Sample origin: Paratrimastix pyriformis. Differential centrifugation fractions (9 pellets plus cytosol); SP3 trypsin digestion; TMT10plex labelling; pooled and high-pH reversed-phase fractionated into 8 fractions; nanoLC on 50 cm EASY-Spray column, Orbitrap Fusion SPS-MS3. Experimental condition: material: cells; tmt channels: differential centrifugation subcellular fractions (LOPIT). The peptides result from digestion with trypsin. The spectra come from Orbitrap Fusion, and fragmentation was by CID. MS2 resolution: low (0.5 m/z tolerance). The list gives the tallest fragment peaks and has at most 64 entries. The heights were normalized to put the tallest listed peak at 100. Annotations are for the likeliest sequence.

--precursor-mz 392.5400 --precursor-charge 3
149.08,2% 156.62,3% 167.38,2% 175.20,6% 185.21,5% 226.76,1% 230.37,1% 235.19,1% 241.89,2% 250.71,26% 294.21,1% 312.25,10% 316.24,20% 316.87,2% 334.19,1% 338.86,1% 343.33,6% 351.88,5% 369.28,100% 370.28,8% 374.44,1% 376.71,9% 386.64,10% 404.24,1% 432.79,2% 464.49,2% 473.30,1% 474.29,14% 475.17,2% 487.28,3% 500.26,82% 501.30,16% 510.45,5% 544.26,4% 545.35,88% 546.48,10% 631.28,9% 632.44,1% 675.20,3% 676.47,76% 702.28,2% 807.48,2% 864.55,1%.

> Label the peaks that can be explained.
156.62 → y2++
175.20 → y1
185.21 → y3++
250.71 → y4++
312.25 → y2
316.24 → y5++
343.33 → b1
351.88 → y6++
369.28 → y3
370.28 → y3 isotope
386.64 → p-H2O+++
432.79 → b6++
474.29 → b2
475.17 → b2 isotope
500.26 → y4
545.35 → b3
546.48 → b3 isotope
631.28 → y5
632.44 → y5 isotope
676.47 → b4
807.48 → b5

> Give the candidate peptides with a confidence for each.
[TMT6plex]-LMAMMGHR (confidence 99%)

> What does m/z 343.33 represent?
The peak at m/z 343.33 is b1: the first residue (L), charge 1+.

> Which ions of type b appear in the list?
b1, b2, b3, b4, b5 and b6.